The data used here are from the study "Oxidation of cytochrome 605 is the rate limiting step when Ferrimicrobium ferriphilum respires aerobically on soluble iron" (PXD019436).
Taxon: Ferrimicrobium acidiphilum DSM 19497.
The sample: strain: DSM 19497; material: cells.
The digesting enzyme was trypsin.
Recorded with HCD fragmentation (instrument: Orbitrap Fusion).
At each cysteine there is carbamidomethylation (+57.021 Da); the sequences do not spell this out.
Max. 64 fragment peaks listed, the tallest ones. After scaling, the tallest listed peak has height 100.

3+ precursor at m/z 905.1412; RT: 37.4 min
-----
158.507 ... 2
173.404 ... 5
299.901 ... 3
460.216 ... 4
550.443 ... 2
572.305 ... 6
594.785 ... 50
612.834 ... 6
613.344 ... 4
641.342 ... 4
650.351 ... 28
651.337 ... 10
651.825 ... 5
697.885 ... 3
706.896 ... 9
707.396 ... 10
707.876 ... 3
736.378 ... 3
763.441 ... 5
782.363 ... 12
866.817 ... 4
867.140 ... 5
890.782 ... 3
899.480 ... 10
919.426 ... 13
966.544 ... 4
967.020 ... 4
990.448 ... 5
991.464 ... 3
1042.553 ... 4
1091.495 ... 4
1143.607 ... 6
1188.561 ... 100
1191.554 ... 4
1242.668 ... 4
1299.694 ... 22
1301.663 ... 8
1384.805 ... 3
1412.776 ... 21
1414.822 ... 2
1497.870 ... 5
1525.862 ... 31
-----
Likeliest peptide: DTSTIRPLSATVGLIPTAHGSGMFQR [0.90]
Theoretical neutral mass: 2712.4017 Da; Explained intensity: 89%; Cleavages seen: 10 of 25; Measured neutral mass: 2712.402 Da; Order taken from the database: D1-A10, G20-R26
Fragment ions: y7 at 782.363 | y8 at 919.426 | y8^2+ at 460.216 | y9 at 990.448 | y10 at 1091.495 | y11 at 1188.561 | y11^2+ at 594.785 | y12 at 1301.663 | y12^2+ at 651.337 | y13^2+ at 707.876 | y14^2+ at 736.378 | b10 at 1042.553 | b11 at 1143.607 | b11^2+ at 572.305 | b12 at 1242.668 | b13 at 1299.694 | b13^2+ at 650.351 | b14 at 1412.776 | b14^2+ at 706.896 | b15 at 1525.862 | b15^2+ at 763.441 | b19^2+ at 966.544 | b12-H2O^2+ at 612.834 | b13-H2O^2+ at 641.342 | b14-H2O^2+ at 697.885 | a15 at 1497.870 | p-NH3^3+ at 899.480 | b14^2+ iso1 at 707.396